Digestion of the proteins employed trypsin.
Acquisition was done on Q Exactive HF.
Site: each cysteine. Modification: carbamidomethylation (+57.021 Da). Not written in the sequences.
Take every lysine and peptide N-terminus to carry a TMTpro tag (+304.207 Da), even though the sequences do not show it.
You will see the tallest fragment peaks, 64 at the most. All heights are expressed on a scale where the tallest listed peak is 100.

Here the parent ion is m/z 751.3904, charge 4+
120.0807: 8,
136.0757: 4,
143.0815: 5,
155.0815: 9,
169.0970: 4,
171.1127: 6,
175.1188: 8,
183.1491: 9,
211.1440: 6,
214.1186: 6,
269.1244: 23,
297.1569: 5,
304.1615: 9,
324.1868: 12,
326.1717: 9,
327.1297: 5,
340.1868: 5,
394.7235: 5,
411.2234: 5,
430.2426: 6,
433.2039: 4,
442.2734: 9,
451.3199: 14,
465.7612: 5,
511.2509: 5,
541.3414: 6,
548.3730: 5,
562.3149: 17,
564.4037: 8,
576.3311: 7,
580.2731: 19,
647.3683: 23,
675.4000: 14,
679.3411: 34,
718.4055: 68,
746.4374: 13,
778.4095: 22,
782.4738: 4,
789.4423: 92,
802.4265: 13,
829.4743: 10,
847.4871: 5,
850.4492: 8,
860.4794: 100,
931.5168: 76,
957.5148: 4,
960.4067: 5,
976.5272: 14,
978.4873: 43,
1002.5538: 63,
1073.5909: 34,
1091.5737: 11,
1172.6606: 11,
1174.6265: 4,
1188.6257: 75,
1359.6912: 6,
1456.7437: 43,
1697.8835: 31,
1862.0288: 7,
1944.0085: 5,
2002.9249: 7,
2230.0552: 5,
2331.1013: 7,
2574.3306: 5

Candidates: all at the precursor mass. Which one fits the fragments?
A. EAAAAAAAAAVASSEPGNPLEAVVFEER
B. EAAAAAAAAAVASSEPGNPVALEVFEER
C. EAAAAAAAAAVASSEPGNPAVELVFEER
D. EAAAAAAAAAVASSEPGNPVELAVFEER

A = EAAAAAAAAAVASSEPGNPLEAVVFEER. The b and y ion matches total 20 for A, 18 for B, 18 for C and 18 for D.

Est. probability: 99%
Explained peaks:
* 120.08 = Imm-F
* 143.08 = internal-AA
* 155.08 = internal-PG
* 171.11 = internal-AV
* 175.12 = y1+
* 183.15 = internal-PL-CO
* 211.14 = internal-PL
* 214.12 = internal-AAA
* 269.12 = internal-PGN
* 304.16 = y2+
* 340.19 = internal-PLE
* 411.22 = internal-PLEA
* 433.20 = y3+
* 576.33 = b3+
* 580.27 = y4+
* 647.37 = b4+
* 679.34 = y5+
* 718.41 = b5+
* 778.41 = y6+
* 789.44 = b6+
* 860.48 = b7+
* 931.52 = b8+
* 978.49 = y8+
* 1002.55 = b9+
* 1073.59 = b10+
* 1091.57 = y9+
* 1172.66 = b11+
* 1188.63 = y10+
* 1359.69 = y12+
* 1456.74 = y13+